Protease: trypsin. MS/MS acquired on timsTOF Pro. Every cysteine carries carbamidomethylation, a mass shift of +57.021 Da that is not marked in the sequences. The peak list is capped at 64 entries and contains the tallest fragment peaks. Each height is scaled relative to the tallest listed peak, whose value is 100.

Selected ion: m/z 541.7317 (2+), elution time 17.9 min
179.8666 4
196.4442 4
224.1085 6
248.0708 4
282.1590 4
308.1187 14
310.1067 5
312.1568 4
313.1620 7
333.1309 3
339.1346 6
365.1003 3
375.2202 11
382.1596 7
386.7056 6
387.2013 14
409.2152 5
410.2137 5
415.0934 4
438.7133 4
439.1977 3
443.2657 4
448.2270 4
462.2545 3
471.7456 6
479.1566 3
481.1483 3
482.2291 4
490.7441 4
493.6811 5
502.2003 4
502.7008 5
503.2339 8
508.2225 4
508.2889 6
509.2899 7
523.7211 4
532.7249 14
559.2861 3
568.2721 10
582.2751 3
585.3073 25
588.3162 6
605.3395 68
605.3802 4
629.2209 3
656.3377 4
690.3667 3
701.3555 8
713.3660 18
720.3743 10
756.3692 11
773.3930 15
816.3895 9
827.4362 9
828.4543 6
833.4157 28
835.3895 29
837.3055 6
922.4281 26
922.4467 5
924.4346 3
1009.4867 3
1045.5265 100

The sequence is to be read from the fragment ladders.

Precursor (2+) at m/z 541.7317: neutral mass 1081.449 Da.

y ladder from the C-terminus, baseline water + proton = 19.018:
y(n) 409.2152: +390.1974 = an unread stretch
y(n) 508.2889: +99.0737 = V
y(n) 605.3395: +97.0506 = P
y(n) 720.3743: +115.0348 = D
y(n) 835.3895: +115.0152 = D
y(n) 922.4281: +87.0386 = S
Subtracting the last y ion from MH+: 160.03 = C(+57.02)

b series (read from the N-terminus; start 1.007, a proton):
b2 248.0708: +247.0635 = a gap consistent with C(+57.02) + S
b(n) 837.3055: +589.2347 = an unread stretch
From the end of the b ladder to the whole peptide (MH+, less water): 227.14 = a gap consistent with A + R, or L/I + N, or Q + V

From b 837.3055, y 409.2152 and the neutral mass: 163.06 = Y

Sequence with mass gaps: CSDDPVY{227.14}.

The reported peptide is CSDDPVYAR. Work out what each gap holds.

227.14 Da is AR, whose residues add up to 227.138.
Its calculated mass is 1081.450 Da, and the precursor gives 1081.449.

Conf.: 99%
Annotated peaks:
b2: 248.0708
internal DPV: 312.1568
y3: 409.2152
y4: 508.2889
precursor-H2O(2+): 532.7249
y5-NH3: 588.3162
y5: 605.3395
y6: 720.3743
y7: 835.3895
b7: 837.3055
y8: 922.4281